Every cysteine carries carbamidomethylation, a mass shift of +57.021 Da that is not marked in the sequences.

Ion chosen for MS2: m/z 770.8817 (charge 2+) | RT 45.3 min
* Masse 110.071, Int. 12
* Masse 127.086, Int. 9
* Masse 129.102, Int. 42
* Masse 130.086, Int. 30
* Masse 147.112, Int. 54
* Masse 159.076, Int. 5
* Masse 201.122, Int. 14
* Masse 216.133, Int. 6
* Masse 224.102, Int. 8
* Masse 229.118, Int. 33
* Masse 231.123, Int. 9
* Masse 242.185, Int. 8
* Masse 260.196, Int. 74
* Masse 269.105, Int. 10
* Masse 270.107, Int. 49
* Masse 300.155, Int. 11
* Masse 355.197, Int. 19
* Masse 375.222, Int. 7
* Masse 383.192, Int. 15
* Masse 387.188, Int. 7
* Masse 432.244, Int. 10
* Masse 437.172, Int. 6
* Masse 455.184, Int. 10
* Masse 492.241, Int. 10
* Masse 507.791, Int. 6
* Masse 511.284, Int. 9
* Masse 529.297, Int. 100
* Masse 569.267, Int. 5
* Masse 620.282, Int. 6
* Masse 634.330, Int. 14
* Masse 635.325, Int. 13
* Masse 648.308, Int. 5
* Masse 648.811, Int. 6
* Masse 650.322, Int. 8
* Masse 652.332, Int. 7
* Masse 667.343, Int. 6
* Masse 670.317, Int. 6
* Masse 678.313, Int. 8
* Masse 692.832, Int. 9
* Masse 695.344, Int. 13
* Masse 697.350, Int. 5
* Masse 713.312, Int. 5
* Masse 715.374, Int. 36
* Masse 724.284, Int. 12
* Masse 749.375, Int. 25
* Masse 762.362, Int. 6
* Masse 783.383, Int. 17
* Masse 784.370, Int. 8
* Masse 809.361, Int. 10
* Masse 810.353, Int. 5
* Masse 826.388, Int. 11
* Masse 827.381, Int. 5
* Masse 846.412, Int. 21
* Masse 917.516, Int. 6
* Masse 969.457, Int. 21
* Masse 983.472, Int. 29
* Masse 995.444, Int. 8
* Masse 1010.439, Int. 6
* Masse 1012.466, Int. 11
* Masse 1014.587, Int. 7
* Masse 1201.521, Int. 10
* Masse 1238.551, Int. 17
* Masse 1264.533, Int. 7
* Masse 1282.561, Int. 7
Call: LDASK[Carbamyl]HMWPGDIK
ID confidence: 0.85
Other candidates: other, 0.15
Mods: carbamylation on K5; Precursor error: -1.0 ppm; Observed mass: 1539.749 Da
Identified fragments:
immonium H 110.071
y1-H2O+ 129.102
y1-NH3+ 130.086
y1+ 147.112
int. AS 159.076
a2+ 201.122
b2+ 229.118
y2-H2O+ 242.185
y2+ 260.196
int. HM 269.105
int. PGD 270.107
b3+ 300.155
y3+ 375.222
int. PGDI 383.192
b4+ 387.188
y4+ 432.244
int. HMW 455.184
y8++ 492.241
y5-H2O+ 511.284
y5+ 529.297
y11-NH3++ 648.308
y11-NH3++ M+1 648.811
b6-NH3+ 678.313
b6+ 695.344
y6+ 715.374
p-NH3++ 762.362
b7-NH3+ 809.361
b7+ 826.388
y7+ 846.412
y8+ 983.472
b8-NH3+ 995.444
b8+ 1012.466
b11-NH3+ 1264.533

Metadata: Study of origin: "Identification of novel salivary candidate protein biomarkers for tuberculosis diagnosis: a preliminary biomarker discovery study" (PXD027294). The biological material was derived from Homo sapiens. Sample conditions: material: saliva. Digestion enzyme: trypsin. MS instrument: Q Exactive | fragmentation: HCD.